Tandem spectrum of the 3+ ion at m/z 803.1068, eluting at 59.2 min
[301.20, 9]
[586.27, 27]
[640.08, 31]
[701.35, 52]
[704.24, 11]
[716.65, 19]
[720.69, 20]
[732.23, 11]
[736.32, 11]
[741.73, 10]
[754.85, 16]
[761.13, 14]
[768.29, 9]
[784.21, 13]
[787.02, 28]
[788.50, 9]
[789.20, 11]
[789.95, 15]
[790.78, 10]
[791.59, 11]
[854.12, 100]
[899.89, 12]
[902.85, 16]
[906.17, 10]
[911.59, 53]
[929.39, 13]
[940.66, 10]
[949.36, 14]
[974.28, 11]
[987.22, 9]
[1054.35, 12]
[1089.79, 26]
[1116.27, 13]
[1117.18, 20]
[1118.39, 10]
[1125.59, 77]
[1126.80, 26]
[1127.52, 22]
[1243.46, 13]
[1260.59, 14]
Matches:
* [+229.1629]-AGIDDISVENK[+229.1629]PLYQMR - firm
Modifications: a TMT 6/10/11-plex tag on the N-terminus and a TMT 6/10/11-plex tag on K11
Chemical formula: C100[13C]8H177N25[15N]2O32S
Precursor error: +0.1 ppm
Backbone bonds with an ion: 8 of 16
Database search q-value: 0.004
Observed mass: 2406.299 Da
Order not shown by the fragments: G2-D4, I6-V8, K11-L13, Y14-M16
Labelled peaks:
  854.12 y12^2
  911.59 y13^2
  701.35 b5
  640.08 y8^2
  586.27 b4
  1117.18 b16^2
  1243.46 b10
  1054.35 y16^2
  704.24 y9^2
  906.17 b13^2
  788.50 y11-H2O^2
  301.20 b1

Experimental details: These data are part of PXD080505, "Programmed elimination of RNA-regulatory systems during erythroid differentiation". The study covers Homo sapiens and Mus musculus. Recorded for this sample: material: sorted blood reticulocytes; method: TMT multiplexed, SPS-MS3 with FAIMS; fraction: BPRP fraction 07. Proteolysis was carried out with trypsin. Fragmented by CID. Fragments were measured at unit resolution, so match them within 0.5 m/z.